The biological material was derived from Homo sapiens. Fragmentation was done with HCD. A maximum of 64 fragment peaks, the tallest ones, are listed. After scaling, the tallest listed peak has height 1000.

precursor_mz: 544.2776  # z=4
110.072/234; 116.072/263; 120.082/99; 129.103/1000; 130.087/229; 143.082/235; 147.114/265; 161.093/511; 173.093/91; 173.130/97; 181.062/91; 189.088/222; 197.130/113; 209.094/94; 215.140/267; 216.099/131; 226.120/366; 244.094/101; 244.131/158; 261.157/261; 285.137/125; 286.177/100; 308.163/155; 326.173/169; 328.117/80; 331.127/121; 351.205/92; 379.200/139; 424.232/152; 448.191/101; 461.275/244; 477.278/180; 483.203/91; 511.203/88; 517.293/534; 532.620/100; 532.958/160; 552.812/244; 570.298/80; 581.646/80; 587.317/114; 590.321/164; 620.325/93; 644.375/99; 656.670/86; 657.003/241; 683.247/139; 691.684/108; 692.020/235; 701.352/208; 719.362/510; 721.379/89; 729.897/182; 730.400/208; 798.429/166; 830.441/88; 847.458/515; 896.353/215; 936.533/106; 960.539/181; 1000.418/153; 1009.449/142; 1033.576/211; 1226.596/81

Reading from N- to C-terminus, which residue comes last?
That is lysine (K).

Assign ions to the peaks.
147.114: y1 | 261.157: y2 | 461.275: y4 | 590.321: y5 | 719.362: y6 | 847.458: y7 | 424.232: y7^2+ | 960.539: y8 | 729.897: y13^2+ | 798.429: y14^2+ | 532.620: y14^3+ | 581.646: y15^3+ | 691.684: y18^3+ | 189.088: b2 | 129.103: y1-H2O | 130.087: y1-NH3 | 244.131: y2-NH3 | 701.352: y6-H2O | 721.379: y13-NH3^2+ | 161.093: a2 | 331.127: int. SQD | 110.072: imm. H | 120.082: imm. F | 532.958: y14^3+ 13C | 692.020: y18^3+ 13C | 730.400: y13^2+ 13C

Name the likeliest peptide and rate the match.
TSQDFHGDVNLLKEESLNK (prob. 0.99)

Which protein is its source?
piRNA biogenesis protein EXD1 (EXD1, Q8NHP7), residues 369 to 387.

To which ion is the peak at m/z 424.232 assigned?
m/z 424.232 is y7^2+: the last 7 residues (KEESLNK), charge 2+.

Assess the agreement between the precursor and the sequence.
That is an error of +7.4 ppm, since the calculated m/z is 544.2736.